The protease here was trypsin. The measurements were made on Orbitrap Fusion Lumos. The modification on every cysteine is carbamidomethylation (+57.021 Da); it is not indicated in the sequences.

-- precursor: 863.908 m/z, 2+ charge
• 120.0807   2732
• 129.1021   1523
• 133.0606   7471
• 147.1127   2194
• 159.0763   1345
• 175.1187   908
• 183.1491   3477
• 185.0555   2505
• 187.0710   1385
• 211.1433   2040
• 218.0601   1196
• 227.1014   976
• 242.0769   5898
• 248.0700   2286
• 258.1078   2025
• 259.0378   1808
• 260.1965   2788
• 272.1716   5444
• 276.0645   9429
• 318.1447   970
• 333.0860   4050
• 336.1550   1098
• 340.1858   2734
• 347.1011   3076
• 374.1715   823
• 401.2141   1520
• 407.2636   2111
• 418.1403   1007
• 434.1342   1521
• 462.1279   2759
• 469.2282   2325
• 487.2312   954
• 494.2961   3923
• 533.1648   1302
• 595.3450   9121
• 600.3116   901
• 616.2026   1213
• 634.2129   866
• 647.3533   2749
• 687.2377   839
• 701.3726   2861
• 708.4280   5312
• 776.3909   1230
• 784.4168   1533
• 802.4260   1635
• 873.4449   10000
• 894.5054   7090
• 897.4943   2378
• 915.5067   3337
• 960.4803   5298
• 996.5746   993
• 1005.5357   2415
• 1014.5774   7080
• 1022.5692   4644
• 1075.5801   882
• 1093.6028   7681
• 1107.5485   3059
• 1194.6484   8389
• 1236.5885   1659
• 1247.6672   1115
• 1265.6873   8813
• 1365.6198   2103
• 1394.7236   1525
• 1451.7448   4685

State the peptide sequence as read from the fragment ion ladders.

A precursor at m/z 863.908 with charge 2+ means a neutral mass of 1725.801 Da.

y ladder from the C-terminus, baseline water + proton = 19.018:
y1 147.1127: +128.0949 = K
y2 260.1965: +113.0838 = L/I
y3 407.2636: +147.0671 = F
y4 494.2961: +87.0325 = S
y5 595.3450: +101.0489 = T
y6 708.4280: +113.0830 = L/I
y7 894.5054: +186.0774 = W
y8 1022.5692: +128.0638 = Q
y9 1093.6028: +71.0336 = A
y10 1194.6484: +101.0456 = T
y11 1265.6873: +71.0389 = A
y12 1394.7236: +129.0363 = E
y13 1451.7448: +57.0212 = G
Final y -> MH+: 275.06 = possibly C(+57.02) + D

b ions in order from the N-terminus, measured from a proton (1.007):
b2 276.0645: +275.0572 = possibly C(+57.02) + D
b3 333.0860: +57.0215 = G
b4 462.1279: +129.0419 = E
b5 533.1648: +71.0369 = A
b6 634.2129: +101.0481 = T

Combined: (275.0572 Da)GEATAQWLTSFLK. These steps give only the mass of each gap. L stands for leucine or isoleucine, which have the same mass.

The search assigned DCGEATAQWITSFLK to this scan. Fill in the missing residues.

275.0572 = DC(cam) (calculated 275.058)
Its calculated mass is 1725.803 Da, and the precursor gives 1725.801.

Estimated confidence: high, 99%
Peak assignments: 276.0645 b2, 595.3450 y5, 1265.6873 y11, 1194.6484 y10, 1093.6028 y9, 894.5054 y7, 708.4280 y6, 1451.7448 y13, 1022.5692 y8, 333.0860 b3, 494.2961 y4, 347.1011 internal CGE, 260.1965 y2, 462.1279 b4, 120.0807 imm(F), 1005.5357 y8-NH3, 248.0700 a2, 147.1127 y1, 407.2636 y3, 258.1078 internal GEA, 1394.7236 y12, 129.1021 y1-H2O, 434.1342 a4, 187.0710 internal GE, 159.0763 internal GE-CO, 533.1648 b5, 616.2026 b6-H2O, 218.0601 internal CG, 1247.6672 y11-H2O, 336.1550 internal TSF, 418.1403 internal CGEA, 318.1447 internal TSF-H2O, 487.2312 internal TAQW, 634.2129 b6, 687.2377 b7-H2O